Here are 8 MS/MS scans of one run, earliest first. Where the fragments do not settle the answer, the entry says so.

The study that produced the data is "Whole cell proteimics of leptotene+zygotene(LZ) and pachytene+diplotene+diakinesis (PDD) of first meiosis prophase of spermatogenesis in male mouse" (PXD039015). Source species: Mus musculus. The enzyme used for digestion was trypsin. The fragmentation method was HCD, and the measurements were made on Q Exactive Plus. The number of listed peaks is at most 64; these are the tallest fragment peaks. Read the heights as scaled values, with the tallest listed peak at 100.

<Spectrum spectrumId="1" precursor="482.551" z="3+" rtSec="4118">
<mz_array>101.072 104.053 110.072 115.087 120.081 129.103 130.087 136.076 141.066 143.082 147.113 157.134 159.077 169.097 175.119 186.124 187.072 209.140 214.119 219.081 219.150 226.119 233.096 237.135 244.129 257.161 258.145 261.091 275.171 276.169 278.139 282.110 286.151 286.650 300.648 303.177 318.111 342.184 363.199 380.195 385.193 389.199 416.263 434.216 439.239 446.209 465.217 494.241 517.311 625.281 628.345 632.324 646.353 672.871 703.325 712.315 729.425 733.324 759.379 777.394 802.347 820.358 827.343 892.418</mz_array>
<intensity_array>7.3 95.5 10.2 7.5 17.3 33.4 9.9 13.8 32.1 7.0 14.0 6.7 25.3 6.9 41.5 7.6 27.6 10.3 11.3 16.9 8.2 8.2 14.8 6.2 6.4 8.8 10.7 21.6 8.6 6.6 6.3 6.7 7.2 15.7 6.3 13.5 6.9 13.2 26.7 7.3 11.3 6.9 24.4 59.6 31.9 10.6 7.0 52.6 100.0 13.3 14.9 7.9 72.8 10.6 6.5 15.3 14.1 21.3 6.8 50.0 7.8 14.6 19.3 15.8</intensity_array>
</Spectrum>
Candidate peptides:
- RYNPSDSMMSTR isolated at M+1, near certain, 99%
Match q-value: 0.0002
Observed mass: 1444.631 Da (M+1 peak)
Ions assigned:
175.119 → y1
276.169 → y2
363.199 → y3
494.241 → y4
625.281 → y5
712.315 → y6
827.343 → y7
434.216 → b3
733.324 → b6
820.358 → b7
300.648 → b5-H2O++
802.347 → b7-H2O
104.053 → M immonium
136.076 → Y immonium

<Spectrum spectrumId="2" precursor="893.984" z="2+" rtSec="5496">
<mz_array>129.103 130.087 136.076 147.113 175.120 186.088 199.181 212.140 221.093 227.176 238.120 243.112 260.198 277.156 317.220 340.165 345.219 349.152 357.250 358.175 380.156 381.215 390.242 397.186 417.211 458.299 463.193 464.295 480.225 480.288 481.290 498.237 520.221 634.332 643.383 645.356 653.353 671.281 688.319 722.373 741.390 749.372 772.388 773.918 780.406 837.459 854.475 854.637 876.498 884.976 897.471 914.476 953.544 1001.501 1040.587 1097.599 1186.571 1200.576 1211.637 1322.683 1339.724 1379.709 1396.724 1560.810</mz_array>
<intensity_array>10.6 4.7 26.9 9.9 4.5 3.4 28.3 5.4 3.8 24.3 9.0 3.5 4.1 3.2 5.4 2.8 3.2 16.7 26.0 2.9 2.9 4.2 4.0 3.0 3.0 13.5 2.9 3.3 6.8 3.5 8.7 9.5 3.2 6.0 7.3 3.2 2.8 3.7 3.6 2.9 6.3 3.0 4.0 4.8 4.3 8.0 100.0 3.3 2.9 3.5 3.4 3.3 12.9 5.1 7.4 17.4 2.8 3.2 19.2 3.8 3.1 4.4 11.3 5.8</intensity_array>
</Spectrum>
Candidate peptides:
- LLYGQNGSVPNGQTPLK isolated at M+1, near certain, 99%
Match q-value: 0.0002
Observed mass: 1785.953 Da (M+1 peak)
Ions assigned:
147.113 → y1
260.198 → y2
357.250 → y3
458.299 → y4
643.383 → y6
854.475 → y8
953.544 → y9
1040.587 → y10
1097.599 → y11
1211.637 → y12
1396.724 → y14
227.176 → b2
390.242 → b3
129.103 → y1-H2O
130.087 → y1-NH3
1322.683 → y13-NH3
1379.709 → y14-NH3
914.476 → b9-H2O
199.181 → a2
884.976 → p-NH3++
186.088 → GQ internal
221.093 → YG internal
243.112 → QN internal
277.156 → LY internal
349.152 → YGQ internal
358.175 → NGSV internal
397.186 → PNGQ internal
463.193 → YGQN internal
136.076 → Y immonium

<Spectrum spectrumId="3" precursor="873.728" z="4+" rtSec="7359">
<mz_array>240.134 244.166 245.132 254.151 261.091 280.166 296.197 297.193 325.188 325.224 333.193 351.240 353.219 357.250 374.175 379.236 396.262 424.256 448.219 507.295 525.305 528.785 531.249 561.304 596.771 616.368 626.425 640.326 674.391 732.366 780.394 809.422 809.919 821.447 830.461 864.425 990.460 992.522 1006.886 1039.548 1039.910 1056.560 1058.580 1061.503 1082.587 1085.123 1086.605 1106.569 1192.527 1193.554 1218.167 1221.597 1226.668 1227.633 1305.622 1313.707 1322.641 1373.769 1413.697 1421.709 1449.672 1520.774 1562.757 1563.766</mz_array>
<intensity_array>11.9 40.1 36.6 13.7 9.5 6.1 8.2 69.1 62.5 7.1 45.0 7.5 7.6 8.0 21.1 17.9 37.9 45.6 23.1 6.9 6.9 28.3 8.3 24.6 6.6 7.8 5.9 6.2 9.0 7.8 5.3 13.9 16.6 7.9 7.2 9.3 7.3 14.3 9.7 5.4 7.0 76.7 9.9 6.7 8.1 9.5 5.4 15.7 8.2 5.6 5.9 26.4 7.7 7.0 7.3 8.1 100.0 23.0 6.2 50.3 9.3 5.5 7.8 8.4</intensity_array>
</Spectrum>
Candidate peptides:
- LMEVNENILHQPSLLQEKPSTEGYIAVVLPK isolated at M+2, very likely, 85%
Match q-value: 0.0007
Observed mass: 3490.883 Da (M+2 peak)
Ions assigned:
244.166 → y2
357.250 → y3
626.425 → y6
1373.769 → y13
1085.123 → y20++
1082.587 → y29+++
245.132 → b2
374.175 → b3
809.919 → b14++

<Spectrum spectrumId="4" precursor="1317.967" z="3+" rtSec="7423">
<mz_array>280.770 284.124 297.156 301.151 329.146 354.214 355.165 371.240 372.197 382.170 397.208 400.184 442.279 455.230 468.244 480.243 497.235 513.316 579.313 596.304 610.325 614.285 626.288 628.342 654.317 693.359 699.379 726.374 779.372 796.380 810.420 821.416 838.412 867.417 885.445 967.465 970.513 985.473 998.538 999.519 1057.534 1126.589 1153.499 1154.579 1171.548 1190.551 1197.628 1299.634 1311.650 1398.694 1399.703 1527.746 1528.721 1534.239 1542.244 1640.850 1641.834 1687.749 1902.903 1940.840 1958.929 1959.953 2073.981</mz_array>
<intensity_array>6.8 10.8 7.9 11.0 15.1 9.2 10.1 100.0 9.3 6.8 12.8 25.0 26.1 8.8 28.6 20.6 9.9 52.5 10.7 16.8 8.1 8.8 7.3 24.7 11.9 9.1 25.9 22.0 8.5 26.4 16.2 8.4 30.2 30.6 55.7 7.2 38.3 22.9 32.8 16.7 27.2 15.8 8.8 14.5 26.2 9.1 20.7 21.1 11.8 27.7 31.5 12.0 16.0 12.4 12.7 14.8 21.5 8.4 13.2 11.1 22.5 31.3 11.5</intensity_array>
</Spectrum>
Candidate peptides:
- GEAAAPVAEAPQAWN(+0.98)GNENLGGGFLESNAQLGEADAAPVR isolated at M+2, toss-up, 55%
- GEAAAPVAEAPQAWNGN(+0.98)ENLGGGFLESNAQLGEADAAPVR isolated at M+2, long shot, 10%
- GEAAAPVAEAPQAWNGNEN(+0.98)LGGGFLESNAQLGEADAAPVR isolated at M+2, long shot, 10%
- GEAAAPVAEAPQAWNGNENLGGGFLESNAQLGEADAAPVR isolated at M+3, long shot, 5%
The extra dalton could be deamidation or an isotope peak.
Observed mass: 3950.879 Da (M+2 peak)
Ions assigned (first sequence):
371.240 → y3
442.279 → y4
513.316 → y5
628.342 → y6
699.379 → y7
885.445 → y9
998.538 → y10
1126.589 → y11
1197.628 → y12
1311.650 → y13
1398.694 → y14
1527.746 → y15
1640.850 → y16
1958.929 → y20
1542.244 → y30++
329.146 → b4
400.184 → b5
497.235 → b6
596.304 → b7
796.380 → b9
867.417 → b10
354.214 → y3-NH3
610.325 → y6-H2O
810.420 → y8-H2O
382.170 → b5-H2O
301.151 → a4
297.156 → APQ internal
397.208 → PVAE internal
468.244 → PVAEA internal
1399.703 → y14 13C

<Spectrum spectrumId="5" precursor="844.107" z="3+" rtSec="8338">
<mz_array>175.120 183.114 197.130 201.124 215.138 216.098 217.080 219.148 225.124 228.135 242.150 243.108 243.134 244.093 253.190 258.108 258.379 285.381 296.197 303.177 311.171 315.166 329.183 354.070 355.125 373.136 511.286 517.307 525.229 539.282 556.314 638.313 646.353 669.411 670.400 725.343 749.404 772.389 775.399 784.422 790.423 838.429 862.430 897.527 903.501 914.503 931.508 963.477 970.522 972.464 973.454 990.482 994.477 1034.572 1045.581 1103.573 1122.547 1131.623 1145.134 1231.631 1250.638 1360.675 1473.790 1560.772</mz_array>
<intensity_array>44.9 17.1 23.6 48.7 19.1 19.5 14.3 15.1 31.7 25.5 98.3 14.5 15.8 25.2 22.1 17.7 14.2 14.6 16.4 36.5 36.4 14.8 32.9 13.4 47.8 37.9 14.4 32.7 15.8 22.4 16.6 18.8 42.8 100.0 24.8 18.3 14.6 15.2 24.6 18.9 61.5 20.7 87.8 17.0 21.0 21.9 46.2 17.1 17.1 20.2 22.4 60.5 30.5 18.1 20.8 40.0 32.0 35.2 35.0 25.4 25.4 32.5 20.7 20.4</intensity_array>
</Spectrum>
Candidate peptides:
- EDQLGLSLLSLEQLQSEETLQR isolated at M+1, near certain, 99%
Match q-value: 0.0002
Observed mass: 2529.299 Da (M+1 peak)
Ions assigned:
175.120 → y1
303.177 → y2
517.307 → y4
646.353 → y5
775.399 → y6
862.430 → y7
990.482 → y8
1103.573 → y9
1231.631 → y10
1360.675 → y11
373.136 → b3
315.166 → y5-NH3++
973.454 → y8-NH3
772.389 → y13-NH3++
355.125 → b3-H2O
525.229 → b5-H2O
638.313 → b6-H2O
725.343 → b7-H2O
838.429 → b8-H2O
217.080 → a2
311.171 → LQS-H2O internal
329.183 → LQS internal

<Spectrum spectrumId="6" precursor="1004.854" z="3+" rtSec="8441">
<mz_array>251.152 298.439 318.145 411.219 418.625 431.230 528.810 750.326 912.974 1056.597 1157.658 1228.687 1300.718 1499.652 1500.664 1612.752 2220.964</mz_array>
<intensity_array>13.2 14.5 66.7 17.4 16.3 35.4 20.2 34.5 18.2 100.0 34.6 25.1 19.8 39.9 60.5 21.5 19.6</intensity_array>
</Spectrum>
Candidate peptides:
- GYPLPDDSEDPVVDIVAATPVINGQSLTK isolated at M+2, very likely, 90%
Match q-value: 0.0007
Observed mass: 3011.540 Da (M+2 peak)
Ions assigned:
1056.597 → y10
528.810 → y10++
1157.658 → y11
1228.687 → y12
318.145 → b3
431.230 → b4
1499.652 → b14
1612.752 → b15
1500.664 → b14 13C

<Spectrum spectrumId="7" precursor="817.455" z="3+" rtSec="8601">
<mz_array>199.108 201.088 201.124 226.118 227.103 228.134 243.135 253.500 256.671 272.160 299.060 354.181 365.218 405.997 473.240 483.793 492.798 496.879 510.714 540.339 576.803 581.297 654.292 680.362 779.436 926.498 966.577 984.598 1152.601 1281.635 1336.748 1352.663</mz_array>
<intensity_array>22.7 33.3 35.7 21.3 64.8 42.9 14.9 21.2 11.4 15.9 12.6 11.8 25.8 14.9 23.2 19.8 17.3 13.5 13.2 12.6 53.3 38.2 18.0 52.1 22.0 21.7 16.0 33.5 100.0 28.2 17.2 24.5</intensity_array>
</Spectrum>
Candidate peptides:
- INFKPLLASLAEPEFVVTDFAK isolated at M+1, very likely, 90%
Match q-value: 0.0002
Observed mass: 2449.343 Da (M+1 peak)
Ions assigned:
365.218 → y3
581.297 → y5
680.362 → y6
779.436 → y7
926.498 → y8
1152.601 → y10
576.803 → y10++
1281.635 → y11
1352.663 → y12
228.134 → b2
984.598 → b9
492.798 → b9++
201.124 → y2-NH3
966.577 → b9-H2O
483.793 → b9-H2O++
540.339 → b10-H2O++
199.108 → EP-CO internal
201.088 → AE internal
227.103 → EP internal
272.160 → LAS internal
473.240 → PEFV internal

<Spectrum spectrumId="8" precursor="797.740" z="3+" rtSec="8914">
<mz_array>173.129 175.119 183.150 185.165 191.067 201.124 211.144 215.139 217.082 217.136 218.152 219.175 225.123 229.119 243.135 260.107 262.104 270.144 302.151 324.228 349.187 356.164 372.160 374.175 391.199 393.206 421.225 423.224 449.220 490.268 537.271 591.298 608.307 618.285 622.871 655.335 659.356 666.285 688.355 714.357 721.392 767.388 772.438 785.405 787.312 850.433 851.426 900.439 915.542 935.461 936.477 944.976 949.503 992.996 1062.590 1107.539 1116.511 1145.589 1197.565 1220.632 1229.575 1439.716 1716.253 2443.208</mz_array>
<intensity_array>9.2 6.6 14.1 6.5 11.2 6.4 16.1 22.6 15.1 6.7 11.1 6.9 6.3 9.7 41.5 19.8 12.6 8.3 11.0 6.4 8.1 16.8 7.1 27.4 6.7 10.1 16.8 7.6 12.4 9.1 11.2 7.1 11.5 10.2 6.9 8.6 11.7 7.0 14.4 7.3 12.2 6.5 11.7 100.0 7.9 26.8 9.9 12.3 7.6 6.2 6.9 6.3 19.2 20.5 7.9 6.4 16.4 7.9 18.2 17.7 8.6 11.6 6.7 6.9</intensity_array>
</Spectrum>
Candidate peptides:
- ELMLP(+15.99)GFFPLLSEDPPEDSLK isolated at M+1, likely, 80%
- ELM(+15.99)LPGFFPLLSEDPPEDSLK isolated at M+1, long shot, 5%
- ELMLPGFFP(+15.99)LLSEDPPEDSLK isolated at M+1, long shot, 5%
Localization is not certain.
Observed mass: 2390.198 Da (M+1 peak)
Ions assigned (first sequence):
591.298 → y5
688.355 → y6
785.405 → y7
393.206 → y7++
900.439 → y8
1116.511 → y10
1229.575 → y11
1439.716 → y13
243.135 → b2
374.175 → b3
767.388 → y7-H2O
225.123 → b2-H2O
356.164 → b3-H2O
215.139 → a2
324.228 → PLL internal
449.220 → GFFP internal
655.335 → PLLSED internal